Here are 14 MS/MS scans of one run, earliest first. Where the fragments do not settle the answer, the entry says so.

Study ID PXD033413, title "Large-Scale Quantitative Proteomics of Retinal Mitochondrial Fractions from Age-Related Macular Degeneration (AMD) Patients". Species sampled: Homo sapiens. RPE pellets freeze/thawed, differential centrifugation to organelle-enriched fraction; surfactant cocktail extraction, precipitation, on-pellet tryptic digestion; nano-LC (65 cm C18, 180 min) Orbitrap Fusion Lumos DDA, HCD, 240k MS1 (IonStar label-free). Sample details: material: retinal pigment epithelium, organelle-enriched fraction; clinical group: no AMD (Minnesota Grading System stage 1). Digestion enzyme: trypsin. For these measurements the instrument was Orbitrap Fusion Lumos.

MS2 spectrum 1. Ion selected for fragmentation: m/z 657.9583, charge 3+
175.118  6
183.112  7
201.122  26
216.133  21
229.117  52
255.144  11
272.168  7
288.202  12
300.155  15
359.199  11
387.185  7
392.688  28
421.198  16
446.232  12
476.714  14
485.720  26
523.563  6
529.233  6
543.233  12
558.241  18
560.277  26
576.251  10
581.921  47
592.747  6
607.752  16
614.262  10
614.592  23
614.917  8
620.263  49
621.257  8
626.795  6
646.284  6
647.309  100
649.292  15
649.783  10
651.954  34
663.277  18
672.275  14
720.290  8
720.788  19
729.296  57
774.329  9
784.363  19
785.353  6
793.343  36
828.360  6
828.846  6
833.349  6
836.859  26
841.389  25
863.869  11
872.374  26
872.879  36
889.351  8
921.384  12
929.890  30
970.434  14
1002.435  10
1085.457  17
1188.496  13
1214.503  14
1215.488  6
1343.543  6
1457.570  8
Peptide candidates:
1. IDASKNEEDEGHSNSSPR (0.99)
Formula: C77H122N26O35 | Theoretical neutral mass: 1970.8566 Da | Precursor error: -1.8 ppm
Identified fragments: 175.118 y1, 272.168 y2, 359.199 y3, 446.232 y4, 560.277 y5, 647.309 y6, 784.363 y7, 392.688 y7(2+), 841.389 y8, 421.198 y8(2+), 970.434 y9, 485.720 y9(2+), 1085.457 y10, 543.233 y10(2+), 1214.503 y11, 607.752 y11(2+), 1343.543 y12, 672.275 y12(2+), 1457.570 y13, 729.296 y13(2+), 793.343 y14(2+), 836.859 y15(2+), 558.241 y15(3+), 872.374 y16(2+), 581.921 y16(3+), 929.890 y17(2+), 620.263 y17(3+), 229.117 b2, 300.155 b3, 387.185 b4, 1002.435 b9, 1188.496 b11, 663.277 b12(2+), 255.144 y2-NH3, 476.714 y9-H2O(2+), 720.290 y13-H2O(2+), 720.788 y13-NH3(2+), 863.869 y16-NH3(2+), 921.384 y17-NH3(2+), 201.122 a2, 651.954 precursor-H2O(3+), 216.133 int. SK, 872.879 y16(2+)+i

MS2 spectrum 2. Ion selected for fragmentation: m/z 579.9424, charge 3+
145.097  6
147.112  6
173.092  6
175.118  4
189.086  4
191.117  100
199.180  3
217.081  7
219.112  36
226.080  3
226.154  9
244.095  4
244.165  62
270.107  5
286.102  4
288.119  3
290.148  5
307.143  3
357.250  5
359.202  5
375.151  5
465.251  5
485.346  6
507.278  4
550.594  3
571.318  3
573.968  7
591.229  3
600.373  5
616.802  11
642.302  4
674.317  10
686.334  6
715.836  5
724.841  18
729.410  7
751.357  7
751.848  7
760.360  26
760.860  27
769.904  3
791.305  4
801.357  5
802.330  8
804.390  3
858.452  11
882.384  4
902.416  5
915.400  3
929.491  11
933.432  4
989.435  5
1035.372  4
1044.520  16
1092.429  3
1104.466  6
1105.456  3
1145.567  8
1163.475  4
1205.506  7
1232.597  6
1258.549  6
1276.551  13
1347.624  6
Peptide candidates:
1. AFATDSTDAEEDKIPK (0.99)
Formula: C74H116N18O30 | Theoretical neutral mass: 1736.8105 Da | Precursor error: -2.9 ppm
Identified fragments: 147.112 y1, 244.165 y2, 357.250 y3, 485.346 y4, 600.373 y5, 729.410 y6, 858.452 y7, 929.491 y8, 465.251 y8(2+), 1044.520 y9, 1145.567 y10, 1232.597 y11, 616.802 y11(2+), 1347.624 y12, 674.317 y12(2+), 724.841 y13(2+), 760.360 y14(2+), 219.112 b2, 290.148 b3, 226.154 y2-H2O, 715.836 y13-H2O(2+), 751.357 y14-H2O(2+), 751.848 y14-NH3(2+), 191.117 a2, 145.097 int. AT-CO, 173.092 int. AT, 189.086 int. ST, 217.081 int. TD, 270.107 int. ATD-H2O, 288.119 int. ATD, 375.151 int. ATDS, 760.860 y14(2+)+i

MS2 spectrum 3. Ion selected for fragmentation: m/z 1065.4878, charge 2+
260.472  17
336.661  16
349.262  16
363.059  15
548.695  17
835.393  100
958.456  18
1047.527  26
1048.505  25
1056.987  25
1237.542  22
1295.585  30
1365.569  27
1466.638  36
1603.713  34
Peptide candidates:
1. VDQALHTQTDADPAEEYAR (0.90)
Formula: C89H136N26O35 | Theoretical neutral mass: 2128.9661 Da | Precursor error: -2.4 ppm
Identified fragments: 835.393 y7, 1237.542 y11, 1365.569 y12, 1466.638 y13, 1603.713 y14, 958.456 y17(2+), 1295.585 b12, 1056.987 precursor-NH3(2+)

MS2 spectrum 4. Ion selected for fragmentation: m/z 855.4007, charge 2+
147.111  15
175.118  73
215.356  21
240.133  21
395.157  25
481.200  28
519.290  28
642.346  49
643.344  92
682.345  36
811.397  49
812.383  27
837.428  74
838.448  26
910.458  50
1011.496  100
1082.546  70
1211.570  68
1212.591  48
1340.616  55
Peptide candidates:
1. GPSGAEEATVEYGVTSR (0.99)
Formula: C71H112N20O29 | Theoretical neutral mass: 1708.7904 Da | Precursor error: -2.1 ppm
Identified fragments: 175.118 y1, 519.290 y5, 682.345 y6, 811.397 y7, 910.458 y8, 1011.496 y9, 1082.546 y10, 1211.570 y11, 1340.616 y12, 481.200 b6-H2O

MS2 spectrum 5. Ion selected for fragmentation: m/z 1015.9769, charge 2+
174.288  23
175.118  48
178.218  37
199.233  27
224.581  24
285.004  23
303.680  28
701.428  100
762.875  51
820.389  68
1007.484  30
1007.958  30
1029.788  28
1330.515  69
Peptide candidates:
1. YLDDRYEMEDGKVIER (0.90)
Formula: C87H135N23O31S | Theoretical neutral mass: 2029.9415 Da | Precursor error: -1.1 ppm
Identified fragments: 175.118 y1, 701.428 y6, 762.875 y12(2+), 820.389 y13(2+), 1330.515 b10

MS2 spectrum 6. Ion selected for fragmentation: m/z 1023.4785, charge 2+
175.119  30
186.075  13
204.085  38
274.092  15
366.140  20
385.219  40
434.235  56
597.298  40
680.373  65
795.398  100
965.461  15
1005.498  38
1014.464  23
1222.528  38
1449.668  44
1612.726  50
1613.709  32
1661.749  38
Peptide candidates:
1. LRDPDINPC(cam)LSESDASTR (0.90)
Formula: C82H136N26O33S | Theoretical neutral mass: 2044.9484 Da | Precursor error: -2.9 ppm
Identified fragments: 175.119 y1, 434.235 y4, 965.461 y9, 1222.528 y11, 1449.668 y13, 1661.749 y15, 385.219 b3, 597.298 b5, 1612.726 b14, 1014.464 precursor-H2O(2+)

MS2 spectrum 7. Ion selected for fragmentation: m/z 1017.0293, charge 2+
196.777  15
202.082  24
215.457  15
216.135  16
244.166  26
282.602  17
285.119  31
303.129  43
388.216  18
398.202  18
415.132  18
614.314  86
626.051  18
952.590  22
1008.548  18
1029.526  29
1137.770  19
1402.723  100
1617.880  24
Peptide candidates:
1. SNTISKPYISNTLPSDAPK (0.90)
Formula: C89H145N23O31 | Theoretical neutral mass: 2032.0477 Da | Precursor error: -1.8 ppm
Identified fragments: 244.166 y2, 614.314 y6, 1029.526 y10, 1402.723 y13, 202.082 b2, 303.129 b3, 285.119 b3-H2O, 398.202 b4-H2O, 216.135 int. SK

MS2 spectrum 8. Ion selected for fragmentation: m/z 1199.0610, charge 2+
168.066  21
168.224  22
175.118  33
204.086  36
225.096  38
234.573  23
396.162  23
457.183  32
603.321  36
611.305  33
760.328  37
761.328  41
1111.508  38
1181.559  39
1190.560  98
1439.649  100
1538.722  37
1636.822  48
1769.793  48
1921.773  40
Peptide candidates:
1. QKGTNVC(cam)AVANGGC(cam)QQLC(cam)LYR (0.90)
Formula: C97H161N33O32S3 | Theoretical neutral mass: 2396.1148 Da | Precursor error: -3.0 ppm
Identified fragments: 175.118 y1, 611.305 y4, 1439.649 y12, 1538.722 y13, 1769.793 y15, 1190.560 precursor-NH3(2+)

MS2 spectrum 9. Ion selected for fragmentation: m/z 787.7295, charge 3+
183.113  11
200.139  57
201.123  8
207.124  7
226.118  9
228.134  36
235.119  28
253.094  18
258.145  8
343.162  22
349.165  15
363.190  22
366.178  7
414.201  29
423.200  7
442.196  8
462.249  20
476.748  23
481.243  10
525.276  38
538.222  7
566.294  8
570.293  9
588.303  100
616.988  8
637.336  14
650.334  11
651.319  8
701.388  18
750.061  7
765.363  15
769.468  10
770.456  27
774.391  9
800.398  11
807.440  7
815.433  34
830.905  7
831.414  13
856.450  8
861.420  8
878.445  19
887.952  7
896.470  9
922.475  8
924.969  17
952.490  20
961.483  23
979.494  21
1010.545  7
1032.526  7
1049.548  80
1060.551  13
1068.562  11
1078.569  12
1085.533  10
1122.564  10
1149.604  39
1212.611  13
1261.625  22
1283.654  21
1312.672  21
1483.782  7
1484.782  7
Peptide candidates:
1. NLDAVHDITVAYPHNIPQSEK (0.99)
Formula: C104H161N29O34 | Theoretical neutral mass: 2360.1761 Da | Precursor error: -4.0 ppm
Identified fragments: 363.190 y3, 588.303 y5, 701.388 y6, 815.433 y7, 952.490 y8, 476.748 y8(2+), 1049.548 y9, 525.276 y9(2+), 1212.611 y10, 1283.654 y11, 1483.782 y13, 856.450 y15(2+), 924.969 y16(2+), 228.134 b2, 343.162 b3, 414.201 b4, 650.334 b6, 765.363 b7, 878.445 b8, 979.494 b9, 1078.569 b10, 1149.604 b11, 1312.672 b12, 830.905 b15(2+), 258.145 y2-H2O, 570.293 y5-H2O, 1032.526 y9-NH3, 861.420 b8-NH3, 961.483 b9-H2O, 481.243 b9-H2O(2+), 1060.551 b10-H2O, 566.294 b11-H2O(2+), 200.139 a2, 183.113 int. TV-H2O, 201.123 int. TV, 207.124 int. PH-CO, 235.119 int. PH, 253.094 int. HD, 349.165 int. PHN, 366.178 int. HDI, 423.200 int. DAVH, 442.196 int. PQSE, 462.249 int. PHNI, 831.414 b15(2+)+i, 1484.782 y13+i

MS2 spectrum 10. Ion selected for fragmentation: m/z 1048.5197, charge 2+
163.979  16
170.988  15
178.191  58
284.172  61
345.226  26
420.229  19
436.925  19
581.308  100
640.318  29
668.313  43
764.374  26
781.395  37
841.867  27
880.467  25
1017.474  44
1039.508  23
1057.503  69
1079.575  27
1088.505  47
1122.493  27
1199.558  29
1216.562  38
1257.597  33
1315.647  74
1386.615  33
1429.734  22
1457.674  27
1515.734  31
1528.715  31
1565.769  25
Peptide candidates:
1. FPSAQHLVQAGFMTPAEHK (0.90)
Formula: C95H142N26O26S | Theoretical neutral mass: 2095.0309 Da | Precursor error: -2.9 ppm
Identified fragments: 284.172 y2, 581.308 y5, 1017.474 y9, 1088.505 y10, 1216.562 y11, 1315.647 y12, 1565.769 y14, 668.313 b6, 781.395 b7, 880.467 b8, 1079.575 b10, 1515.734 b14, 1199.558 y11-NH3, 764.374 b7-NH3, 640.318 a6, 1039.508 precursor-H2O(2+)

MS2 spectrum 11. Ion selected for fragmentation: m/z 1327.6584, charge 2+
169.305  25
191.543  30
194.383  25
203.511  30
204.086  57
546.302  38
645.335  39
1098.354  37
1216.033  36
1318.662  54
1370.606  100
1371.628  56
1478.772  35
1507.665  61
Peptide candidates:
1. AAVLQELATHLHPAEPEEGDSNVAR (0.60)
Identified fragments: 546.302 y5, 1370.606 y13, 1507.665 y14, 1318.662 precursor-H2O(2+)

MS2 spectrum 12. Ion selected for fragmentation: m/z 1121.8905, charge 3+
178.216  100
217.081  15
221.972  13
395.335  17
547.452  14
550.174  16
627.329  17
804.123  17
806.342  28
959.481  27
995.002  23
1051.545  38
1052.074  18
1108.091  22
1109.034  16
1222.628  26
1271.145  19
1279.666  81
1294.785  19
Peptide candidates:
1. SSVLSQLHDVTNLSTPTHAILSAANPTSAAGSES (0.60)
Identified fragments: 806.342 y9, 959.481 b18(2+), 995.002 b19(2+), 1051.545 b20(2+), 1108.091 b21(2+), 1222.628 b24(2+), 1279.666 b25(2+), 217.081 y2-H2O, 1271.145 b25-NH3(2+)

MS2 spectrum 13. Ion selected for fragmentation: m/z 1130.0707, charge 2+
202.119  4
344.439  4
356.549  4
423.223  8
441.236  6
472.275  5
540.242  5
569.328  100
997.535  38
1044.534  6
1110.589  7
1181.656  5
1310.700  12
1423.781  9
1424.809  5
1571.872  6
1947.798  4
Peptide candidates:
1. GTEAAGAMFLEAIPMSIPPEVK (0.90)
Formula: C101H163N23O31S2 | Theoretical neutral mass: 2258.1327 Da | Precursor error: -2.6 ppm
Identified fragments: 472.275 y4, 569.328 y5, 997.535 y9, 1181.656 y11, 1310.700 y12, 1423.781 y13, 540.242 b7-H2O, 423.223 int. PPEV

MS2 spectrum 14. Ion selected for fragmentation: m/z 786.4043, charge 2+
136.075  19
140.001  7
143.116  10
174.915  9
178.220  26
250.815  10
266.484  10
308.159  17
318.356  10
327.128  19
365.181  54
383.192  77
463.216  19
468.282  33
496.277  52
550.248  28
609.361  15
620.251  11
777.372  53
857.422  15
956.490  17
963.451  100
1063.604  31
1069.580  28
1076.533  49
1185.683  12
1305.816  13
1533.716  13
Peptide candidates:
1. (pyro)-QITGLLWNLSSNDK (0.90)
Formula: C70H110N18O23 | Theoretical neutral mass: 1570.7991 Da | Precursor error: -3.2 ppm
Identified fragments: 463.216 y4, 550.248 y5, 777.372 y7, 963.451 y8, 1076.533 y9, 383.192 b4, 496.277 b5, 609.361 b6, 308.159 b3-H2O, 365.181 b4-H2O, 468.282 a5